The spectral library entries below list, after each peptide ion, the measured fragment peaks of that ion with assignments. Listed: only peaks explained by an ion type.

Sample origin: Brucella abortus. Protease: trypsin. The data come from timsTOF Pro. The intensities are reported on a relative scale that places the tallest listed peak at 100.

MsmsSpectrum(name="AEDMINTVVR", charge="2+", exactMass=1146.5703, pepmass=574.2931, ms2=[
    (316.110, 19, "b3"),
    (447.150, 13, "b4"),
    (474.307, 13, "y4"),
    (538.770, 11, "y9(2+)"),
    (588.344, 100, "y5"),
    (701.426, 33, "y6"),
    (832.475, 44, "y7"),
    (947.491, 43, "y8")
])
How sure: secure, 99%

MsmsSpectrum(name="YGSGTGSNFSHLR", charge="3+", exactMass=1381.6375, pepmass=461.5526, ms2=[
    (421.712, 11, "y7-H2O(2+)"),
    (425.258, 16, "y3"),
    (505.211, 9, "b6-H2O"),
    (512.295, 66, "y4"),
    (659.368, 35, "y5"),
    (773.405, 38, "y6"),
    (860.447, 45, "y7"),
    (917.459, 100, "y8"),
    (1000.492, 47, "y9-H2O")
])
How sure: secure, 99%

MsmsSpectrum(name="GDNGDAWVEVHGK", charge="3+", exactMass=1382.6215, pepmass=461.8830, ms2=[
    (323.186, 31, "y3-H2O"),
    (341.194, 80, "y3"),
    (358.134, 11, "int NGDA"),
    (440.262, 61, "y4"),
    (465.248, 20, "int VEVH"),
    (513.163, 16, "b6-NH3"),
    (540.271, 9, "y10-H2O(2+)"),
    (551.294, 25, "y5-H2O"),
    (569.305, 84, "y5"),
    (668.373, 100, "y6"),
    (698.252, 12, "b7-H2O"),
    (854.446, 24, "y7"),
    (925.495, 9, "y8")
])
How sure: secure, 99%